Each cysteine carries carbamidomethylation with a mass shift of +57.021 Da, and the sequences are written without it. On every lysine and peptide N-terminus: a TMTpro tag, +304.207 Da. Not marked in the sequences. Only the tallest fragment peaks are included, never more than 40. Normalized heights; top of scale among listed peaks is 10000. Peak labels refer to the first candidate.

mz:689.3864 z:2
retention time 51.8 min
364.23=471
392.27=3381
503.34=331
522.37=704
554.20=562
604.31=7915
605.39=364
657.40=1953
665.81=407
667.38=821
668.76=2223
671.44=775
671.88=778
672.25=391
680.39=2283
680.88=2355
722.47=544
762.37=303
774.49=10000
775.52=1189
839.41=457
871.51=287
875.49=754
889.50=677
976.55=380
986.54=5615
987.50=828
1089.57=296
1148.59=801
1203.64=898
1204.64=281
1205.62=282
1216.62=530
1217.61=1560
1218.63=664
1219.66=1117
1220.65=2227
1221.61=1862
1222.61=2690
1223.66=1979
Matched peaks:
503.34 y4
774.49 y7
889.50 y8
986.54 y9
392.27 b1
604.31 b3
762.37 b5
875.49 b6
976.55 b7
1089.57 b8
1203.64 b9
871.51 y8-H2O
364.23 a1
680.39 precursor-H2O 2+
605.39 b3 isotope
775.52 y7 isotope
987.50 y9 isotope
1204.64 b9 isotope
Interpretation: SPDGTITLNR
Posterior probability: 99%
Modifications: only the fixed ones
Molecular formula: C52[13C]7H101N15[15N]2O20
Theoretical neutral mass: 1376.7584 Da
Mass error: -0.1 ppm
Explained intensity: 59%
Bonds covered: 8 of 9
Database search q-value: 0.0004

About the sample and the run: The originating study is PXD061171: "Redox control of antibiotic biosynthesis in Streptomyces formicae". The sample comes from Streptomyces formicae. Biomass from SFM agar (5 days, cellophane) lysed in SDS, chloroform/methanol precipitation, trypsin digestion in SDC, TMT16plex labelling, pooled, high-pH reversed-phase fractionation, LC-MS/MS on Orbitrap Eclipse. Experimental condition: material: whole-cell biomass; medium: SFM agar; time: 5 days growth. The enzyme used for digestion was trypsin. The peptide ions were fragmented by CID; the mass spectrometer was Orbitrap Eclipse. Fragment tolerance: 0.5 m/z.